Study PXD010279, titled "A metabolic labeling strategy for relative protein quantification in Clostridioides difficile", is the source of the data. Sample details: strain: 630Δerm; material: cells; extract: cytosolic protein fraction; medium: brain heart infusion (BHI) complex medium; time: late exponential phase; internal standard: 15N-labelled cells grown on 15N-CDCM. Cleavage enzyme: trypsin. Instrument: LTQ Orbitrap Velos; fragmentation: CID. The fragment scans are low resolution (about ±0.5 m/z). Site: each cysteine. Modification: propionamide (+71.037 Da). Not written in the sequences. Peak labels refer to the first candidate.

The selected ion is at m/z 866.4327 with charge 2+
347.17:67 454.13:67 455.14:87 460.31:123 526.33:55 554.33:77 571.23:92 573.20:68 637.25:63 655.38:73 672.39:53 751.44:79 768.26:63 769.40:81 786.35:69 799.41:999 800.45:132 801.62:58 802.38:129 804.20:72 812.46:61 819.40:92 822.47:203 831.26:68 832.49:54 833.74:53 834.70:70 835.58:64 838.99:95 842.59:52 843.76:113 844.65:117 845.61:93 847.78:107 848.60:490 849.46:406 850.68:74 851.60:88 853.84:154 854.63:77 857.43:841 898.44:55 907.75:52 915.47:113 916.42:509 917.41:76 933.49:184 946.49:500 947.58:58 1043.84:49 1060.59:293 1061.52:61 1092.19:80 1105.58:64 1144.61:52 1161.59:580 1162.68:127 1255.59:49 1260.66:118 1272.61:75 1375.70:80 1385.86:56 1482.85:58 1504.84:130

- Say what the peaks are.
  347.17 → y3
460.31 → y4
573.20 → y5
799.41 → y7
946.49 → y8
1060.59 → y9
1161.59 → y10
1260.66 → y11
1375.70 → y12
1504.84 → y13
802.38 → y14(2+)
571.23 → b5
672.39 → b6
786.35 → b7
933.49 → b8
1272.61 → b11
1144.61 → y10-17
454.13 → b4-18
455.14 → b4-17
554.33 → b5-17
655.38 → b6-17
768.26 → b7-18
769.40 → b7-17
915.47 → b8-18
916.42 → b8-17
1255.59 → b11-17
1482.85 → b13-18
857.43 → parent-18(2+)
800.45 → y7 13C
917.41 → b8-17 13C
947.58 → y8 13C
1061.52 → y9 13C
1162.68 → y10 13C

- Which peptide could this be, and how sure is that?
  QVEDVTNFPEILDGR
Confidence in the match: 0.99

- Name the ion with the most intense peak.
  At m/z 799.41: y7, corresponding to the last 7 residues (PEILDGR), charge 1+.